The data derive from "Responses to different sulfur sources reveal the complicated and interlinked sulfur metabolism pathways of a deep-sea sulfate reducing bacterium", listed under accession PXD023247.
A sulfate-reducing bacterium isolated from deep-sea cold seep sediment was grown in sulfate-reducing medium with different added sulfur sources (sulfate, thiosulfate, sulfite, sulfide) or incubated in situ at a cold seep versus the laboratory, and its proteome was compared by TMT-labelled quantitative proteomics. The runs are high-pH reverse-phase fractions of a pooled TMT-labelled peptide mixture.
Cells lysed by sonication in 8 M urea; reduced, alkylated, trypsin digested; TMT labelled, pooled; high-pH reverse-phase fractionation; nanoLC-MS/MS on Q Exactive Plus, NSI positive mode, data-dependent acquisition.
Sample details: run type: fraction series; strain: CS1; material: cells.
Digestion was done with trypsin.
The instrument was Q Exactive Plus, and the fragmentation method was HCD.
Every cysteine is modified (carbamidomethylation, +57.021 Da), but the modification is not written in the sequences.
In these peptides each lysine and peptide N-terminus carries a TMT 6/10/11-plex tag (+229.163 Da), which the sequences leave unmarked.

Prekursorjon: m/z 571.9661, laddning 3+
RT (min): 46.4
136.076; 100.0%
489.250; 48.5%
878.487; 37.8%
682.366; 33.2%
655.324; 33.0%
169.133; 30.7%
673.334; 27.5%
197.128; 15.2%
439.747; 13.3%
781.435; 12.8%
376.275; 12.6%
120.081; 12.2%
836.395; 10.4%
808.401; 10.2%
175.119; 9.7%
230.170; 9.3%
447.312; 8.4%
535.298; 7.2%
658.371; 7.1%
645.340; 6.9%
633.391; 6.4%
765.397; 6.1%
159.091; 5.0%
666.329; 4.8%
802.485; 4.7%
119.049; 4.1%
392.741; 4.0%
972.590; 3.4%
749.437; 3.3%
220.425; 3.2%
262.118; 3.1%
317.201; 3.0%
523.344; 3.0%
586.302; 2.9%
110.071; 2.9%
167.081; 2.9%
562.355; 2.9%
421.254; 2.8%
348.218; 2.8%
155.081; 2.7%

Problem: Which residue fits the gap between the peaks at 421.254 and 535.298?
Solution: The gap comes to 114.044. The residue that fits is asparagine (N), residue mass 114.043.

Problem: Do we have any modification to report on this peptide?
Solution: No modification to report.

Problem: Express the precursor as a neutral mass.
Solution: A neutral mass of 1712.876 Da follows from (m/z − 1.00728) × 3.

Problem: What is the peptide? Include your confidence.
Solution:
  SGDPSYPVFNFVR (99%)

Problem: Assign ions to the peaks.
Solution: 120.081 is Imm-F | 136.076 is Imm-Y | 169.133 is int. PV-CO | 175.119 is y1 | 197.128 is int. PV | 230.170 is cleaved tag | 262.118 is int. FN | 317.201 is b1 | 421.254 is y3 | 439.747 is y7++ | 489.250 is b3 | 535.298 is y4 | 586.302 is b4 | 645.340 is a5 | 655.324 is b5-H2O | 673.334 is b5 | 682.366 is y5 | 781.435 is y6 | 808.401 is a6 | 836.395 is b6 | 878.487 is y7

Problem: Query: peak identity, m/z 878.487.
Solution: m/z 878.487 is identified as y7, representing the last 7 residues (PVFNFVR), charge 1+.

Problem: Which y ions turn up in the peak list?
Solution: y1, y3, y4, y5, y6 and y7.